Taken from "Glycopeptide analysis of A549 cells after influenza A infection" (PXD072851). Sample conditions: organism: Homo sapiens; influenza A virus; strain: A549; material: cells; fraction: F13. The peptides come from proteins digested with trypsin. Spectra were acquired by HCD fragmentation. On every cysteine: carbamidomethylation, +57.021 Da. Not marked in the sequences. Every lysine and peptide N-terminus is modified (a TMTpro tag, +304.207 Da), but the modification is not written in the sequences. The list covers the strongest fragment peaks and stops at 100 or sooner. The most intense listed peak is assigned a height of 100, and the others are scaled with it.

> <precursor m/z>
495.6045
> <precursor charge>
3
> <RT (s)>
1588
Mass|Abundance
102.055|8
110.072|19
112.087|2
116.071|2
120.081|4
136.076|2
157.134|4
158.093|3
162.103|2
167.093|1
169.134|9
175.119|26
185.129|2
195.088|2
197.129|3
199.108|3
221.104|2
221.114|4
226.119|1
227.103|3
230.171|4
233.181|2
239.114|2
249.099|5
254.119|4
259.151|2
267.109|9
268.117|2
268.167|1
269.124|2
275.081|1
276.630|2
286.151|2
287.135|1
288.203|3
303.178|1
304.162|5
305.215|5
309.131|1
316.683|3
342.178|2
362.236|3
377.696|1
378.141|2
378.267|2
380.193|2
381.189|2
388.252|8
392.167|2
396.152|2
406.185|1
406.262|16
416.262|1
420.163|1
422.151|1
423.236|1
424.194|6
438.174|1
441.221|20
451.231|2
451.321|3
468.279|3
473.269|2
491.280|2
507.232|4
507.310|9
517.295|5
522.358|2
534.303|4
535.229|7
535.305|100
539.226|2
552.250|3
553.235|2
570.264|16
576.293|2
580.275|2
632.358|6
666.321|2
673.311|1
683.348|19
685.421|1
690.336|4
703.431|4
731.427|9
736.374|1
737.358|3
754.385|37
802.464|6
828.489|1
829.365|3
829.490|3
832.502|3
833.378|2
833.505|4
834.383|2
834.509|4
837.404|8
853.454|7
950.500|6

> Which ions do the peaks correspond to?
b2 535.31
y6 754.39
y1 175.12
y3 441.22
H immonium 110.07
y5 683.35
y4 570.26
b1 406.26
a2 507.31
b4 731.43
internal EH 267.11
internal PV-CO 169.13
E immonium 102.06
y7 853.45
y8 950.50
b5 802.46
b3 632.36
y3-NH3 424.19
y2 304.16
b2-H2O 517.30
internal EH-H2O 249.10
intact tag 305.22
a4 703.43
internal AL-CO 157.13
y3(2+) 221.11
y6-NH3 737.36
y4-H2O 552.25
internal EP 227.10
internal EP-CO 199.11
internal PV 197.13
y1-NH3 158.09
y4-H2O(2+) 276.63
internal ALEH 451.23
y2-H2O 286.15
R-NH3 immonium 112.09
y5(2+) 342.18
internal LEH 380.19
a1 378.27
internal EHE 396.15
y4-NH3 553.24
y5-NH3 666.32
internal EH-CO 239.11
internal AL 185.13
internal EHE-H2O 378.14
y2-NH3 287.14
internal PVA 268.17
y6(2+) 377.70
y6-H2O 736.37

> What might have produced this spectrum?
1. TEPVALEHER: 99%

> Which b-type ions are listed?
b1, b2, b3, b4 and b5.